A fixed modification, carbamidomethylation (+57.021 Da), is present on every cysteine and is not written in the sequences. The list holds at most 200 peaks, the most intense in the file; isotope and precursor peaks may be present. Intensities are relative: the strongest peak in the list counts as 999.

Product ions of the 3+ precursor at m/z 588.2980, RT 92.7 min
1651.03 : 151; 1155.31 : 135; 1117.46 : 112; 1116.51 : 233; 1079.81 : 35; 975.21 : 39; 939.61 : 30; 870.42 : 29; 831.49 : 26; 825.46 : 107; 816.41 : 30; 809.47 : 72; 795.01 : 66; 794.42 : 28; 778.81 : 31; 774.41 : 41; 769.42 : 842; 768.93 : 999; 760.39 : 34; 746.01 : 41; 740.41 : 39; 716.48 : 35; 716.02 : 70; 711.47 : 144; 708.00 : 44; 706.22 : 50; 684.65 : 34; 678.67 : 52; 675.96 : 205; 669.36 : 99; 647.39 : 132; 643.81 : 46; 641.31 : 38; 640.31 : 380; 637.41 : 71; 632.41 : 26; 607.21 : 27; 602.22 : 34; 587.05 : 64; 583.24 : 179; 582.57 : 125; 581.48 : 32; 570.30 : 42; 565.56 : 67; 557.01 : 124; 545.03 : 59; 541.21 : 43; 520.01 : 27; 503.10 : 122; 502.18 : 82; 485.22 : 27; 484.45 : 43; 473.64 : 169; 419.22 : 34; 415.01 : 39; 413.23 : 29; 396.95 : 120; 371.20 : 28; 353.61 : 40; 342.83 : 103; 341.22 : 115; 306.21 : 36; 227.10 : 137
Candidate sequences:
#1 ILDAAYIGDEHYGVAR (prob. 99%)
Modifications: none
Calculated monoisotopic mass: 1761.8686 Da
Precursor mass error: +2.0 ppm
Explained intensity: 46%
Bonds covered: 10 of 15
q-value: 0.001
Protein match: ATP synthase subunit beta (atpD, A0A975BXK7)
Protein positions: 352-367
What each peak is:
768.93 y14 2+
640.31 y11 2+
1116.51 y10
675.96 y12 2+
473.64 y8 2+
711.47 y13 2+
227.10 b2
647.39 b6
582.57 precursor-H2O 3+
1117.46 y10 13C
825.46 y15 2+
502.18 y9 2+
795.01 b15 2+
760.39 b7
816.41 y15-H2O 2+
413.23 b4
831.49 y7

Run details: The sample was taken from Desulfonema magnum str. Montpellier. Recorded for this sample: material: cells; medium: propionate; extract: whole-cell lysate, in-solution tryptic digest (shotgun). For digestion, trypsin was used. The instrument was Bruker Daltonics amaZon series. MS2 resolution: low (0.5 m/z tolerance).